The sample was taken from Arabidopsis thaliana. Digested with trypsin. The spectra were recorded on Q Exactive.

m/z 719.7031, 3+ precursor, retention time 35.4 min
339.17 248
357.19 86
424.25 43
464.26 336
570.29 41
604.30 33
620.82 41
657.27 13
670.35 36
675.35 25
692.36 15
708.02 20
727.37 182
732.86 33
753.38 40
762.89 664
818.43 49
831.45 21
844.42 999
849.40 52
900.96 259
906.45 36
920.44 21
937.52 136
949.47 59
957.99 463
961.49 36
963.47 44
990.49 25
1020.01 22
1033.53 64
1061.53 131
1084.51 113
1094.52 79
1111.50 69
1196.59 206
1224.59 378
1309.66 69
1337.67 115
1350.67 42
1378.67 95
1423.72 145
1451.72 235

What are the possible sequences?
ELNLYANVRPC(cam)YSLPGYK
Posterior probability: 99%

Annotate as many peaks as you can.
844.42 [y14(2+)] | 762.89 [y13(2+)] | 957.99 [y16(2+)] | 464.26 [y4] | 900.96 [y15(2+)] | 339.17 [b3-18] | 727.37 [y12(2+)] | 1084.51 [y9] | 949.47 [y16-17(2+)] | 620.82 [y10(2+)] | 670.35 [y11(2+)]

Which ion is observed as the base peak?
m/z 844.42: y14(2+), the last 14 residues (YANVRPCYSLPGYK), charge 2+.

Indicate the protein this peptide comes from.
Isocitrate dehydrogenase [NAD] catalytic subunit 5, mitochondrial (IDH5, Q945K7), residues 129 to 146; number of other genes with the same peptide: 3.